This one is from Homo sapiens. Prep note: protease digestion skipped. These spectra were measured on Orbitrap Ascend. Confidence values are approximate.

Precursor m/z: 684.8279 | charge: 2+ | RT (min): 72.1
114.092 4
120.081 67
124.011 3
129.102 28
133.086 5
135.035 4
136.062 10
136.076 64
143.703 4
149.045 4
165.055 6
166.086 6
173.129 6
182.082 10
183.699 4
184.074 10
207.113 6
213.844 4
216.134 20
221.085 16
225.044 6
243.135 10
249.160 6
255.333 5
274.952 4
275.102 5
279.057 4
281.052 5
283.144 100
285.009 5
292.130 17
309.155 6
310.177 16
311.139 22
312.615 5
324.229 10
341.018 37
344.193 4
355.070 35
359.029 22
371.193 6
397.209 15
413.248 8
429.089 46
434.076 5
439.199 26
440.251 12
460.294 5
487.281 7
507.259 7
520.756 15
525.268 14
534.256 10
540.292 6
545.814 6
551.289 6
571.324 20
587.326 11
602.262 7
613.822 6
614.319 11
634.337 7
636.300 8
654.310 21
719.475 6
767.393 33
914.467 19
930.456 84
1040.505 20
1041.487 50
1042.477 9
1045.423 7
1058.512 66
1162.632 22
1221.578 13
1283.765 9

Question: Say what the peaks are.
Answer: [(182.08, "y1 +Y"), (310.18, "y2 +K"), (397.21, "y3 +S"), (525.27, "y4 +Q"), (654.31, "y5 +E"), (767.39, "y6 +L"), (930.46, "y7 +Y"), (1058.51, "y8 +Q"), (1221.58, "y9 +Y"), (311.14, "b2 +FY"), (439.20, "b3 +Q"), (602.26, "b4 +Y"), (507.26, "y4-H2O"), (636.30, "y5-H2O"), (1040.51, "y8-H2O"), (520.76, "y8-H2O++"), (283.14, "a2"), (216.13, "internal SK"), (243.14, "internal LE"), (292.13, "internal YQ"), (344.19, "internal QSK"), (371.19, "internal LEQ"), (534.26, "internal QYLE"), (120.08, "Imm-F"), (136.08, "Imm-Y")]

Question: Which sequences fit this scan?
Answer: FYQYLEQSKY (firm, 99%)

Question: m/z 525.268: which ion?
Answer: The signal at m/z 525.268 is annotated y4: the last 4 residues (QSKY), charge 1+.

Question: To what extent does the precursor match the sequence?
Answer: Theoretical m/z = 684.8272, thus error = +1.1 ppm.

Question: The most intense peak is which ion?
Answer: The ion a2 accounts for m/z 283.144: the first 2 residues (FY), charge 1+, minus CO.